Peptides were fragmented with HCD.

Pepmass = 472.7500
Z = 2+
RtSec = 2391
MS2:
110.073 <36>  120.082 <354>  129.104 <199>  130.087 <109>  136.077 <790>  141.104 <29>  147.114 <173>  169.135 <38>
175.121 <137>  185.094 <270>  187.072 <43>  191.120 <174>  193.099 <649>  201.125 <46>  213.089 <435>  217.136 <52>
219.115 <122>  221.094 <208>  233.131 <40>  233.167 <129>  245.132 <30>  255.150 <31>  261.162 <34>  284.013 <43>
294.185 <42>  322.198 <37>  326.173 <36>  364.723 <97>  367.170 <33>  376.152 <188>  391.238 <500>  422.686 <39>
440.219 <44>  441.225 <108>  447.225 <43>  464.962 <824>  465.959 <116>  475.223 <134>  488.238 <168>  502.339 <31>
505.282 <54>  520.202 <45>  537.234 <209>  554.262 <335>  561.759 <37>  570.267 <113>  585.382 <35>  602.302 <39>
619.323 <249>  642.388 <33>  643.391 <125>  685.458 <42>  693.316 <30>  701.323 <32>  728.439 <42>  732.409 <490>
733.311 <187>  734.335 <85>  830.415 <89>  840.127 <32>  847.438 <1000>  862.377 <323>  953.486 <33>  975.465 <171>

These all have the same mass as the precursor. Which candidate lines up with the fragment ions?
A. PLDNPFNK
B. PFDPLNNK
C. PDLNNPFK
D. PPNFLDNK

Option: C; peptide: PDLNNPFK. Match counts for b and y ions: 7 for A, 3 for B, 11 for C and 2 for D.

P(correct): 99%
Assigned peaks: 847.438 (y7); 391.238 (y3); 732.409 (y6); 213.089 (b2); 120.082 (imm. F); 554.262 (b5); 185.094 (a2); 619.323 (y5); 537.234 (b5-NH3); 129.104 (y1-H2O); 147.114 (y1); 130.087 (y1-NH3); 830.415 (y7-NH3); 505.282 (y4); 217.136 (internal-PF-CO); 440.219 (b4); 294.185 (y2); 602.302 (y5-NH3); 326.173 (b3); 245.132 (internal-PF)